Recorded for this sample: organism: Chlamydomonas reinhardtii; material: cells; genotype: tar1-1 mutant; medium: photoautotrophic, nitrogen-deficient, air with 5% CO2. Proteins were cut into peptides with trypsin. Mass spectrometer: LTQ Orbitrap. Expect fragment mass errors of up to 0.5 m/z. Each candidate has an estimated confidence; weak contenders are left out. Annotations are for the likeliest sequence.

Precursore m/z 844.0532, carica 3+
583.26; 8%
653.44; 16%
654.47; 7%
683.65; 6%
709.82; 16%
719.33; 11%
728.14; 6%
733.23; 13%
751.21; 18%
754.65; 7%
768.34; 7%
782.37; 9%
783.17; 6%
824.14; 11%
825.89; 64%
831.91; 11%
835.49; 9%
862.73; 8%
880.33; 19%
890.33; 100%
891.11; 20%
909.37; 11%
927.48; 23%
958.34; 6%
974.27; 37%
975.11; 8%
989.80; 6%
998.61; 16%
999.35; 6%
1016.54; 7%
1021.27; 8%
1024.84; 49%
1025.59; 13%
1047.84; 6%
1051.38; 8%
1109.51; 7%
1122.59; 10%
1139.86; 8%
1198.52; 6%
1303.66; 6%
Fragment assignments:
mz,ion
583.26,y5+
751.21,y7+
880.33,y8+
927.48,b12+
998.61,b13+
719.33,b18++
825.89,b21++
890.33,b22++
974.27,b24++
1024.84,b25++
653.44,y7-H3PO4+
733.23,y7-H2O+
782.37,y8-H3PO4+
654.47,y7-H3PO4+ M+1
ID: LAAAAAADGGSAAPEAAAAAAEPATPAS(+79.97)Q
Certainty: low
Other possibilities: LAAAAAADGGSAAPEAAAAAAEPAT(+79.97)PASQ (very low)
Neutral mass: 2529.138 Da